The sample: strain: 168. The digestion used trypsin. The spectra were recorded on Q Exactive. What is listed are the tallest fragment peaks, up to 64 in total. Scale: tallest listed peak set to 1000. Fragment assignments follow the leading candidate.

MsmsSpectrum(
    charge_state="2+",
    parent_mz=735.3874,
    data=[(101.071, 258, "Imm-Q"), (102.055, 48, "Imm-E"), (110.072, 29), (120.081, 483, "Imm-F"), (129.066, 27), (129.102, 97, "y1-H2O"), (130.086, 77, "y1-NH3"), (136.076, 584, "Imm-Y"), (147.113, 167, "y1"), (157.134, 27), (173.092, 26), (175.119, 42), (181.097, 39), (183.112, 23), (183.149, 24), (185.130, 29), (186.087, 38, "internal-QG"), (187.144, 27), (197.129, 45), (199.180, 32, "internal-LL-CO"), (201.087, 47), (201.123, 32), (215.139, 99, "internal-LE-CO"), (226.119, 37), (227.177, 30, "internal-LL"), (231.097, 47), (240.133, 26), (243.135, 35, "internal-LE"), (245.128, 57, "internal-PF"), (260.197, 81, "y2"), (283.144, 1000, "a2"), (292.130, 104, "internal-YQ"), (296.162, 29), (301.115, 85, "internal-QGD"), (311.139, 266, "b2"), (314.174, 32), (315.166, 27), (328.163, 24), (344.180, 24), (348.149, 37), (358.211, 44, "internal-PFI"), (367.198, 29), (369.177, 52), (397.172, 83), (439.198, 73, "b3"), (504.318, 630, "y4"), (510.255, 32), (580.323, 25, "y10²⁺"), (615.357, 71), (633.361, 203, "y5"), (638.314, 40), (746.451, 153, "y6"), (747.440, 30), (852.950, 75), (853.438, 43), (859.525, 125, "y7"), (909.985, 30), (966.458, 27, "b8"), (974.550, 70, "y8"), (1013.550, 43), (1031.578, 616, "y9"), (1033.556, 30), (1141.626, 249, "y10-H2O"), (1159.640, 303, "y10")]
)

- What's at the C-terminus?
  Lysine (K).

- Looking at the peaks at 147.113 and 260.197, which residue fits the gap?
  The step is 113.084; leucine or isoleucine (L/I) has residue mass 113.084 and matches it.

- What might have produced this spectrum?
  FYQGDLLEPFIK
Estimated confidence: very high
Other contenders: none

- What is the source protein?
  Release factor glutamine methyltransferase (prmC, P45873), residues 168 to 179.

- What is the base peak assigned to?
  That peak, m/z 283.144, is a2: the first 2 residues (FY), charge 1+, minus CO.